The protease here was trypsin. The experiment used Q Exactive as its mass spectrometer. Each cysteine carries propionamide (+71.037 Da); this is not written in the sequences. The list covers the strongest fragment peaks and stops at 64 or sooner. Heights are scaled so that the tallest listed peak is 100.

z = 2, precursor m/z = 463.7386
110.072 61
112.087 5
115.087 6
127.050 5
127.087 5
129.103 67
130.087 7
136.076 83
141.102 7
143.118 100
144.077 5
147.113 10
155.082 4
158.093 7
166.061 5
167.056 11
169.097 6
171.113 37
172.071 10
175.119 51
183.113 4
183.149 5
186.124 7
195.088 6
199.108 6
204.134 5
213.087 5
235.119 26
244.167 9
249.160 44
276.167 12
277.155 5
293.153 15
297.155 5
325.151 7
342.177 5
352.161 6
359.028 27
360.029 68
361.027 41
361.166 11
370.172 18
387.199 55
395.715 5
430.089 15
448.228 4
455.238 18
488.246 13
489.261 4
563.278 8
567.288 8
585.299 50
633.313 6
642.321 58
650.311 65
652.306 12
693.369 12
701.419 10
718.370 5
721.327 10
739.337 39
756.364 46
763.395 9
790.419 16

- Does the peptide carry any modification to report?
  None.

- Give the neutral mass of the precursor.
  The m/z less the proton mass (1.00728), all multiplied by 2, is 925.463 Da.

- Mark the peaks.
  112.087 immonium R-NH3, 143.118 a(2), 158.093 y(1)-NH3, 171.113 b(2), 175.119 y(1), 293.153 y(5)++, 325.151 b(4)-NH3, 342.177 b(4), 370.172 y(3)-NH3, 387.199 y(3), 488.246 y(4), 567.288 y(5)-H2O, 585.299 y(5), 642.321 y(6), 739.337 y(7)-NH3, 756.364 y(7)

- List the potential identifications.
  - GLNGPTPDR	99%

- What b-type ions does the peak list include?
  b2 and b4.

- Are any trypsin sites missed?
  No.

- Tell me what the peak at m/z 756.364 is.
  The ion y(7) gives the peak at m/z 756.364; it corresponds to the last 7 residues (NGPTPDR), charge 1+.

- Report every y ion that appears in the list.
  y1, y3, y4, y5, y6 and y7.